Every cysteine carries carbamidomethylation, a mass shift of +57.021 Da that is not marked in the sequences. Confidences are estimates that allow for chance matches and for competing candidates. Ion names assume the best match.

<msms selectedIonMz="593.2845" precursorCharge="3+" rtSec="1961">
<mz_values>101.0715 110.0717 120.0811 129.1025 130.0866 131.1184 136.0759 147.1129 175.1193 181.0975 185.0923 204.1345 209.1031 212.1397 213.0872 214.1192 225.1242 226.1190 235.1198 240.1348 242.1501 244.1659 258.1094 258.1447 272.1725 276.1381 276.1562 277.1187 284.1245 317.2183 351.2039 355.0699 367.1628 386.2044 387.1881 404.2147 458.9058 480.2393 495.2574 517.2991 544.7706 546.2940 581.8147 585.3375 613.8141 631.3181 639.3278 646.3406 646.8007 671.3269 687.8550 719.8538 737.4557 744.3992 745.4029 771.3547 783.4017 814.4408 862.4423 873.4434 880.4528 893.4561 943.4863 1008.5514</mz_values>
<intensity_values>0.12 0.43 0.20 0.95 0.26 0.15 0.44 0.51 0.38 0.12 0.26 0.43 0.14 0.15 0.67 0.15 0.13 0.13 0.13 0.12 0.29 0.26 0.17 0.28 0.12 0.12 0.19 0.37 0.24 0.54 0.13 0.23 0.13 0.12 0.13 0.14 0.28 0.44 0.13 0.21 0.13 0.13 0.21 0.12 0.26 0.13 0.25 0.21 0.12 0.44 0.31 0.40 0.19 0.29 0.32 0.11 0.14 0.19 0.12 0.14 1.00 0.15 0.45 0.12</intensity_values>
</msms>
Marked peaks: 147.11: y1+ +K, 276.16: y2+ +E, 404.21: y3+ +Q, 517.30: y4+ +I, 646.34: y5+ +E, 783.40: y6+ +H, 880.45: y7+ +P, 1008.55: y8+ +K, 613.81: y10++ +AM[Oxidation], 671.33: y11++ +D, 719.85: y12++ +P, 480.24: y12+++, 129.10: y1-H2O+, 130.09: y1-NH3+, 258.14: y2-H2O+, 386.20: y3-H2O+, 387.19: y3-NH3+, 862.44: y7-H2O+, 581.81: y10-CH4SO++, 639.33: y11-CH4SO++, 687.86: y12-CH4SO++, 284.12: int. PDA, 101.07: immonium Q, 110.07: immonium H
Best candidate: [Gln->pyro-Glu]-QDLPDAM[Oxidation]KPHEIQEK
How sure: very high
PTMs: cyclisation to pyroglutamate on the N-terminus and oxidation on M7 | Molecular formula: C76H120N20O27S | Monoisotopic mass: 1776.8353 Da | Intensity explained: 46% | Cleavages seen: 11 of 14 | Measured neutral mass: 1776.832 Da

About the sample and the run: Experimental condition: material: SDS-PAGE gel band of immunoprecipitate; treatment: immunoprecipitation with monoclonal antibody; extract: antibody pull-down, in-gel digest. Proteins were digested with trypsin. Fragment ions were generated by HCD.